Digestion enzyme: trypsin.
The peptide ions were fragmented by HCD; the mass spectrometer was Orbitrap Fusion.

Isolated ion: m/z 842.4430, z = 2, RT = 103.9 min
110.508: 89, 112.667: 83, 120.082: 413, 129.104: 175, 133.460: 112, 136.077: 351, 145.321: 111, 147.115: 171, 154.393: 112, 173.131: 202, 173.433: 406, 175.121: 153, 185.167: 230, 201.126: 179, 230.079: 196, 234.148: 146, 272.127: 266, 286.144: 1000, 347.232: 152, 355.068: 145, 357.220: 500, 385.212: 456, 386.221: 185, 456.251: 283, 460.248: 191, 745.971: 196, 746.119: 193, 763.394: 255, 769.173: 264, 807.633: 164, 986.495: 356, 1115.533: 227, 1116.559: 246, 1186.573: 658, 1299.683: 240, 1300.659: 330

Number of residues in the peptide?
Number of residues: 15.

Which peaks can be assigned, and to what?
120.08 → imm. F
129.10 → y_1-H2O
136.08 → imm. Y
147.12 → y_1
173.13 → int(LS-CO)
201.13 → int(LS)
234.15 → y_2
272.13 → int(GDV)
286.14 → b_3
347.23 → y_3
357.22 → a_4
385.21 → b_4
986.50 → y_8
1115.53 → y_9
1186.57 → y_10

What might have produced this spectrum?
* IGDVLAEVDYDFLSK (very likely)